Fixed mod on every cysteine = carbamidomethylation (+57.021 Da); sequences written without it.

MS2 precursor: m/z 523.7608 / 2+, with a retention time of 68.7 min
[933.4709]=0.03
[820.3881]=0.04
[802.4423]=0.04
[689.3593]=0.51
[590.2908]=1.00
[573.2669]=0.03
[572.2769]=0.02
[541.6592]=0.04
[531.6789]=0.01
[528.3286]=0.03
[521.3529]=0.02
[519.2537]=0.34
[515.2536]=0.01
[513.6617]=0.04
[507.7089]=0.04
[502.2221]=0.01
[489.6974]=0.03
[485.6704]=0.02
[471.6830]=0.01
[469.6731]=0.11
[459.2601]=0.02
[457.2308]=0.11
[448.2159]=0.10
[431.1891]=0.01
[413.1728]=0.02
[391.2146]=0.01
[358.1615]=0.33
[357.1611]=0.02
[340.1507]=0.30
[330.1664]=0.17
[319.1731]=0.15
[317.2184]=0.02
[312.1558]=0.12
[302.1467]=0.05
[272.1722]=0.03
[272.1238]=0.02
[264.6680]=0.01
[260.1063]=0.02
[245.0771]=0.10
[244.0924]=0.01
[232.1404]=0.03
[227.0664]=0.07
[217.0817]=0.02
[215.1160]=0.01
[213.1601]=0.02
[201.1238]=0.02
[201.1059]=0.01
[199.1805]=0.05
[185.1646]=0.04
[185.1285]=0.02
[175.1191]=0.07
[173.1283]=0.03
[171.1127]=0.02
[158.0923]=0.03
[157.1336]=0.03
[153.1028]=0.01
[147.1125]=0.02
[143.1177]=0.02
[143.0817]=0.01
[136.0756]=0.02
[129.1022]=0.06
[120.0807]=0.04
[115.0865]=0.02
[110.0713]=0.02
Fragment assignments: int(AA-CO) (115.0865), int(AA) (143.0817), int(VA-CO) (143.1177), y1-NH3+ (158.0923), int(VA) (171.1127), int(SL-CO) (173.1283), y1+ (175.1191), int(LV-CO) (185.1646), int(SL) (201.1238), int(LV) (213.1601), y2-NH3+ (215.1160), a2+ (217.0817), b2-H2O+ (227.0664), y2+ (232.1404), b2+ (245.0771), int(AAE) (272.1238), y3-NH3+ (302.1467), y3+ (319.1731), a3+ (330.1664), b3-H2O+ (340.1507), b3+ (358.1615), y4-NH3+ (431.1891), y4+ (448.2159), b4+ (457.2308), y5-NH3+ (502.2221), y5+ (519.2537), y6-H2O+ (572.2769), y6-NH3+ (573.2669), y6+ (590.2908), y7+ (689.3593), y8+ (802.4423)
Top candidate: (+27.99)-ESLVAAESGR, probability 85% or ES(+27.99)LVAAESGR, probability 5%
The doubt is over which residue is modified.
Modified residues: formylation on the N-terminus
Formula: C42H71N13O18
Mass error: +2.9 ppm
Matched intensity: 79%
Bonds covered: 8 of 9
Protein match: GATOR2 complex protein WDR24 (WDR24, Q96S15)
Measured neutral mass: 1045.507 Da

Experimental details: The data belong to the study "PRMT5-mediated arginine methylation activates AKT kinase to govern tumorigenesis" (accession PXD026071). Derived from Homo sapiens. Sample conditions: strain: HEK293T; material: cells; genotype: HA-AKT1 overexpression; time: 48 h post transfection; extract: HA immunoprecipitation, AKT1 gel band. Digestion enzyme: trypsin. Acquired on Orbitrap Fusion Lumos with HCD.